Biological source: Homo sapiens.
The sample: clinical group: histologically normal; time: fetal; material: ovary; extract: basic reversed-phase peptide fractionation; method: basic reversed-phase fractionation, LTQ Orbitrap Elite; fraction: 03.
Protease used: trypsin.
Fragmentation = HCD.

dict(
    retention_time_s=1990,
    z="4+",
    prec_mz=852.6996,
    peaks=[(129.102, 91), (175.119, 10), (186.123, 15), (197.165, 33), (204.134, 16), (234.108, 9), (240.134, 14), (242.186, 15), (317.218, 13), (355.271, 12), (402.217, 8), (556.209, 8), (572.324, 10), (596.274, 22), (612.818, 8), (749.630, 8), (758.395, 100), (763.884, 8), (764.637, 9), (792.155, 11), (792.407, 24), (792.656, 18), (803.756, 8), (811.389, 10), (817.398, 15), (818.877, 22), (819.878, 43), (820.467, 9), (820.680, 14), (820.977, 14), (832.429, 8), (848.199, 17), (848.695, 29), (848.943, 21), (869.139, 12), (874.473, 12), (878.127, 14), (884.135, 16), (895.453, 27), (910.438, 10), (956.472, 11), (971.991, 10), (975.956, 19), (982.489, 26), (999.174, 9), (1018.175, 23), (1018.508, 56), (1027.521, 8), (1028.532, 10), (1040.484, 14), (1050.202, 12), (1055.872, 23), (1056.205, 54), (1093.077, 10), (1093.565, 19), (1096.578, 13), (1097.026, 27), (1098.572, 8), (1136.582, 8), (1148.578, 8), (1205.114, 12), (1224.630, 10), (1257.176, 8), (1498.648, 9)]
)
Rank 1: KILGKNEETLREEEEEKKQLSHPANFGPR via the M+1 peak
Probability correct: 80%
Other contenders: KILGKNEETLREEEEEKKQ[Deamidated]LSHPANFGPR (5%)
Either deamidation, or the instrument picked a heavier isotope.
Organism: Homo sapiens
Neutral mass: 3406.769 Da (M+1 peak)
Explained peaks, assuming the first:
mz,ion
175.119,y1
242.186,b2
355.271,b3
758.395,y7
763.884,y26^4
792.155,y27^4
792.407,y27^4+i
792.656,y27^4+2i
832.429,y21^3
848.199,precursor-NH3^4
895.453,y8
956.472,y24^3
982.489,y9
999.174,y25^3
1018.175,y26^3
1018.508,y26^3+i
1028.532,b17^2
1055.872,y27^3
1056.205,y27^3+i
1093.565,y28^3